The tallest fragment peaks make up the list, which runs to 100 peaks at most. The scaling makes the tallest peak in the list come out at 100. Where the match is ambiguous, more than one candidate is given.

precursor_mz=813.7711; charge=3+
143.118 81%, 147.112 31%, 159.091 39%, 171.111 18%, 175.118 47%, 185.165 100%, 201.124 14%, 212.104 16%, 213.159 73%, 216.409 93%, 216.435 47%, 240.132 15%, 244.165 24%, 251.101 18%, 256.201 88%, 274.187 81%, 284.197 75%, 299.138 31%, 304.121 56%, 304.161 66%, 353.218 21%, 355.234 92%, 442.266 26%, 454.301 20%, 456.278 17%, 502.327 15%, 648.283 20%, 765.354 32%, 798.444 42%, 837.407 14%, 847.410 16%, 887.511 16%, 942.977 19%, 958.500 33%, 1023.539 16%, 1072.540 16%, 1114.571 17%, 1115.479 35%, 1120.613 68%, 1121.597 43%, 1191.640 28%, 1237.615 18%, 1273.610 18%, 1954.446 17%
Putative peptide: VLASALPTDSHGVAPPQPQALDVR, probability 90%
Modified residues: none
Formula: C107H175N31O34
Precursor mass error: -0.1 ppm
Explained intensity: 46%
Cleavages seen: 9 of 23
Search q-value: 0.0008
Source protein: NADPH oxidase activator 1 (NOXA1, A0AAA9T009)
Organism: Bos taurus
Measured neutral mass: 2438.291 Da
Order taken from the database: V1-L2, S4-A5, P7-V13, P15-Q17, P18-D22
Annotation: 185.17: a2, 256.20: a3, 143.12: internal-VA-CO, 274.19: y2, 284.20: b3, 213.16: b2, 1120.61: y10, 175.12: y1, 798.44: y7, 1191.64: y11, 442.27: b5, 353.22: b4-H2O, 942.98: y18^2, 171.11: internal-VA

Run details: In terms of species, the sample is from Bos taurus. Protein digestion was performed with trypsin. The instrument in this experiment was Q Exactive HF; ions were fragmented by HCD.